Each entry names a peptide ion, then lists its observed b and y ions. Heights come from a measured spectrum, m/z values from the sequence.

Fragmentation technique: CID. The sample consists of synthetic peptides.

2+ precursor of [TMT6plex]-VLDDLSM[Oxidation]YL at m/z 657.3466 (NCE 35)
295.17 27 y2
329.24 1 b1
442.20 10 y3
529.23 10 y4
557.35 3 b3
642.32 1 y5
672.38 3 b4
757.34 1 y6
785.46 24 b5
872.37 15 y7
1019.53 100 b7
1182.59 5 b8

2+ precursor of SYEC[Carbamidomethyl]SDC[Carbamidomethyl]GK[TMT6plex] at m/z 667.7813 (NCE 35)
251.10 15 b2
376.28 35 y1
380.15 16 b3
398.20 8 y5(2+)
433.30 100 y2
478.21 36 y6(2+)
540.18 26 b4
542.73 93 y7(2+)
593.33 67 y3
624.27 5 y8(2+)
627.21 18 b5
708.35 51 y4
742.23 33 b6
795.39 97 y5
902.27 19 b7
955.42 77 y6
959.29 11 b8
1084.46 13 y7

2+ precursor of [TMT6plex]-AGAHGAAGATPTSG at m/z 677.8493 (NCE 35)
264.12 4 y3
358.23 3 b2
361.17 47 y4
383.21 11 b7(2+)
411.72 23 b8(2+)
429.27 16 b3
447.24 87 b9(2+)
462.22 19 y5
463.72 5 y11(2+)
497.77 36 b10(2+)
499.24 1 y12(2+)
546.29 4 b11(2+)
566.32 18 b4
590.28 11 y7
596.82 21 b12(2+)
623.35 10 b5
640.33 35 b13(2+)
661.32 34 y8
694.38 10 b6
765.42 22 b7
789.37 8 y10
822.44 8 b8
893.48 45 b9
926.43 1 y11
994.53 100 b10
997.47 2 y12
1054.49 3 y13
1091.58 1 b11
1192.63 1 b12

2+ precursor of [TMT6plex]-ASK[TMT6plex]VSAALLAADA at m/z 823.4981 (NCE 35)
501.82 6 b6(2+)
537.34 25 b7(2+)
593.88 44 b8(2+)
650.42 43 b9(2+)
685.94 100 b10(2+)
715.40 1 y8
721.46 19 b11(2+)
745.50 2 b3
778.97 100 b12(2+)
844.57 2 b4
931.60 2 b5
1002.63 3 b6
1073.67 4 b7
1186.76 4 b8
1299.84 1 b9